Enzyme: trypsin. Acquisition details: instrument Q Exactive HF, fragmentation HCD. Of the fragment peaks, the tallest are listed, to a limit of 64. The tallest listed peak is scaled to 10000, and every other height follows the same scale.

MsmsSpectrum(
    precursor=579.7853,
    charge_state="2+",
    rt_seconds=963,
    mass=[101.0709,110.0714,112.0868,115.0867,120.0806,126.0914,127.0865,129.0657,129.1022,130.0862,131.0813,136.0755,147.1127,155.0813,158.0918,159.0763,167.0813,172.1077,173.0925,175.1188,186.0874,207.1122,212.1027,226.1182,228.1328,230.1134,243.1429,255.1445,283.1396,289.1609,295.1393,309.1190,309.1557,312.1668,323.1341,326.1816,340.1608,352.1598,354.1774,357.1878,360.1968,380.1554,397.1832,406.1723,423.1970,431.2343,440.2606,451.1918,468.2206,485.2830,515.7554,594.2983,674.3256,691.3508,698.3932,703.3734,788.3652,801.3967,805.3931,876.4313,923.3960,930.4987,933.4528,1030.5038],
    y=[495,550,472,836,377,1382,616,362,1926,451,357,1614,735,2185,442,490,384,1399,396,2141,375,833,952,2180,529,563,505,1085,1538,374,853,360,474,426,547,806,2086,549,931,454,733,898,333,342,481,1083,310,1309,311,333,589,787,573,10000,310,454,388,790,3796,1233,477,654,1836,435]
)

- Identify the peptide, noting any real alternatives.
  AGPGANPYAANR
Chance of being right: 0.99

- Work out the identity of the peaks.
  101.0709 a_2; 112.0868 immonium R-NH3; 127.0865 int. GP-CO; 129.0657 b_2; 136.0755 immonium Y; 155.0813 int. GP; 158.0918 y_1-NH3; 175.1188 y_1; 186.0874 int. AN; 212.1027 int. NP; 226.1182 b_3; 255.1445 a_4; 283.1396 b_4; 289.1609 y_2; 326.1816 a_5; 340.1608 int. PGAN; 354.1774 b_5; 360.1968 y_3; 431.2343 y_4; 451.1918 b_6-NH3; 468.2206 b_6; 515.7554 y_10^2; 594.2983 y_5; 674.3256 y_6-NH3; 691.3508 y_6; 788.3652 y_7-NH3; 805.3931 y_7; 876.4313 y_8; 933.4528 y_9; 1030.5038 y_10

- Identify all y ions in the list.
  y1, y2, y3, y4, y5, y6, y7, y8, y9 and y10.

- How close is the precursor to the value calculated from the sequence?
  Computed m/z 579.7862, giving -1.5 ppm error.

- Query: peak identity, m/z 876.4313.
  The ion y_8 accounts for m/z 876.4313: the last 8 residues (ANPYAANR), charge 1+.